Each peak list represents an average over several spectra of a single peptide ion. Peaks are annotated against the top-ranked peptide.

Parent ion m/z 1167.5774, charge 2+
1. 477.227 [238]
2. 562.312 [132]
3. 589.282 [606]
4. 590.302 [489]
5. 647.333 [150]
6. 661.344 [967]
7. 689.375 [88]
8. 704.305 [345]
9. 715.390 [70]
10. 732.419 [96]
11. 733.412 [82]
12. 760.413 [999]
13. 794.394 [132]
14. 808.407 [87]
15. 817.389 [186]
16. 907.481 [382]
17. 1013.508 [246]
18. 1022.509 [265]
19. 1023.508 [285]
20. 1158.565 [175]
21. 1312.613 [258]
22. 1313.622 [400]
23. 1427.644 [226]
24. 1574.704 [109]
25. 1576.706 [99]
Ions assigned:
477.227  b4
589.282  y4
661.344  b6
704.305  y5
732.419  a7
733.412  a7 M+1
760.413  b7
817.389  y6
907.481  b8
1013.508  y8
1022.509  b9
1023.508  b9 M+1
1312.613  y11
1313.622  y11 M+1
1427.644  y12
1574.704  y13
Peptide candidates:
1. ALYELAVFDPSDPVLDPMWR, secure, 99%
Modified residues: none; Chemical formula: C109H160N24O31S; Calculated monoisotopic mass: 2333.1402 Da; Intensity explained: 80%; Backbone bonds with an ion: 9 of 19; Protein match: Photosystem II CP47 reaction center protein (psbB, P05641); Position in protein: 38-57; Protein's organism: Zea mays

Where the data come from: The sample derives from Zea mays. Note that fragmentation was by CID.